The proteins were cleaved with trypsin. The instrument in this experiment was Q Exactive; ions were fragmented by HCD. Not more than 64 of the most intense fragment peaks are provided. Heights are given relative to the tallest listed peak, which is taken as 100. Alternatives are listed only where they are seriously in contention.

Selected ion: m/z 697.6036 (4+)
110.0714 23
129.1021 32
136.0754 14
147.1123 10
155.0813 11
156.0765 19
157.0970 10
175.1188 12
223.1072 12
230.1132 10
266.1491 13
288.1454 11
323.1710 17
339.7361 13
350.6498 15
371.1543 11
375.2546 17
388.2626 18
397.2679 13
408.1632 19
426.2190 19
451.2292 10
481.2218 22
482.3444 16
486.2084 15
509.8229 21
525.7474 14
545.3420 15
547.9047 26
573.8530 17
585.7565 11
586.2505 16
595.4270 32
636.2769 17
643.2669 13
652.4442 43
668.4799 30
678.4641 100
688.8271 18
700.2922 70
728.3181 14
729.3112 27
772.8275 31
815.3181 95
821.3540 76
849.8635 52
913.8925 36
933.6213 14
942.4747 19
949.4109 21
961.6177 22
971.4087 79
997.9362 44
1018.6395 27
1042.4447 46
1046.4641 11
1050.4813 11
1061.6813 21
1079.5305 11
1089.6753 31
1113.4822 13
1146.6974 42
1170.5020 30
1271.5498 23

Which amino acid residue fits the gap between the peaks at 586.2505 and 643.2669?
Measured gap 57.0164 versus residue mass 57.0215: a match to glycine (G).

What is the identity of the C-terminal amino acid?
That is histidine (H).

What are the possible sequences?
* IRLVLTPPAGAGPSGETGAAGVDGGC[+57.0215]GGRH - 99%

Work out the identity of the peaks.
{"y(1)": 156.0765, "y(4)": 426.2190, "y(5)": 586.2505, "y(6)": 643.2669, "y(7)": 700.2922, "y(7)^2": 350.6498, "y(8)": 815.3181, "y(8)^2": 408.1632, "y(10)": 971.4087, "y(10)^2": 486.2084, "y(11)": 1042.4447, "y(12)": 1113.4822, "y(13)": 1170.5020, "y(13)^2": 585.7565, "y(14)": 1271.5498, "y(14)^2": 636.2769, "y(16)^2": 729.3112, "y(17)^2": 772.8275, "y(18)^2": 821.3540, "y(18)^3": 547.9047, "y(19)^2": 849.8635, "y(21)^2": 913.8925, "y(22)^2": 949.4109, "y(23)^2": 997.9362, "y(24)^2": 1046.4641, "b(4)": 482.3444, "b(5)": 595.4270, "b(7)^2": 397.2679, "b(9)": 961.6177, "b(10)": 1018.6395, "b(10)^2": 509.8229, "b(11)": 1089.6753, "b(11)^2": 545.3420, "b(12)": 1146.6974, "b(12)^2": 573.8530, "b(6)-18": 678.4641, "b(6)-18^2": 339.7361, "b(7)-18^2": 388.2626, "a(9)": 933.6213, "a(11)": 1061.6813, "internal GV-28": 129.1021, "internal GP": 155.0813, "internal GV": 157.0970, "internal TGA": 230.1132, "internal PPA": 266.1491, "internal PPAG": 323.1710, "internal PSGE": 371.1543, "internal PPAGAG": 451.2292, "H immonium": 110.0714}

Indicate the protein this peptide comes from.
Hormone-sensitive lipase (LIPE, Q05469), residues 1047 to 1076.

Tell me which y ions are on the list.
y1, y4, y5, y6, y7, y8, y10, y11, y12, y13, y14, y16, y17, y18, y19, y21, y22, y23 and y24.